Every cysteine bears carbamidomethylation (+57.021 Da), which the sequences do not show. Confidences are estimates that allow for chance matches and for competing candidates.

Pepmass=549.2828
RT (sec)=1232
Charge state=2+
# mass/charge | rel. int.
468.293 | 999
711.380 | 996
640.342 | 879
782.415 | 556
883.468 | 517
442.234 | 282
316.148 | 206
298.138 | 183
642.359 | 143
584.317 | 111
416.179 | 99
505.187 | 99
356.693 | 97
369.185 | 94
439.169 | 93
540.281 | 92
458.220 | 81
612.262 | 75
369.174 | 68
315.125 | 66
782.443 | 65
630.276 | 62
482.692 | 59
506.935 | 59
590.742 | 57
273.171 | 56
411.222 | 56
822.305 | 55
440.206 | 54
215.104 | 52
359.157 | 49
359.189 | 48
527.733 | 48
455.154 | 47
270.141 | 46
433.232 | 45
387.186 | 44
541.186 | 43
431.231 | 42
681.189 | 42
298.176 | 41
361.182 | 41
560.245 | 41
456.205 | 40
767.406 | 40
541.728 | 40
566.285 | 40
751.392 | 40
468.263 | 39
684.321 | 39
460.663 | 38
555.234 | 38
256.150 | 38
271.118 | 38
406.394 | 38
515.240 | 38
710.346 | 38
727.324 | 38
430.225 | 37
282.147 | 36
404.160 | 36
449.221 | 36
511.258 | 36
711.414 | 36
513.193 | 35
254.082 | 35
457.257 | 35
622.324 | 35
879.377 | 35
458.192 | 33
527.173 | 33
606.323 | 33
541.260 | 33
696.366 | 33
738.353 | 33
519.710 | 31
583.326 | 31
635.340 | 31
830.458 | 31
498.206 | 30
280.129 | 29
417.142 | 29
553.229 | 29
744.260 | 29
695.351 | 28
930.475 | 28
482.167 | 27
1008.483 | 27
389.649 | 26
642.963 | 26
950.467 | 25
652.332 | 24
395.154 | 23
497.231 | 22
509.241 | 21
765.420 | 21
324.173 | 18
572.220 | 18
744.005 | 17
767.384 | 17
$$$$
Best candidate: DVTAAGDPVPR
Confidence: secure, 99%
Modified residues: none
Formula: C46H76N14O17
Precursor error: -0.2 ppm
Intensity explained: 62%
Backbone bonds with an ion: 7 of 10
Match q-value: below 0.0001
Protein's organism: Caulobacter vibrioides
Observed mass: 1096.551 Da
Residues the ladder does not order: D1-V2, V9-R11
Peak assignments: b2 215.104, b3-18 298.138, b3 316.148, b4-18 369.174, b4 387.186, y9-18^2 433.232, b5-18 440.206, y9^2 442.234, b5 458.220, y4 468.293, b6-18 497.231, b6 515.240, parent-18^2 540.281, y5-17 566.285, y5 583.326, b7-18 612.262, y6-18 622.324, b7 630.276, y6 640.342, y7 711.380, b8 727.324, y8 782.415, y9 883.468

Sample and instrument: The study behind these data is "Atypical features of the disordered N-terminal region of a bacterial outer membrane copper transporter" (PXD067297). The sample derives from Caulobacter vibrioides NA1000. Recorded for this sample: strain: NA1000; medium: PYE. The peptides come from proteins digested with trypsin. Acquired on timsTOF Pro.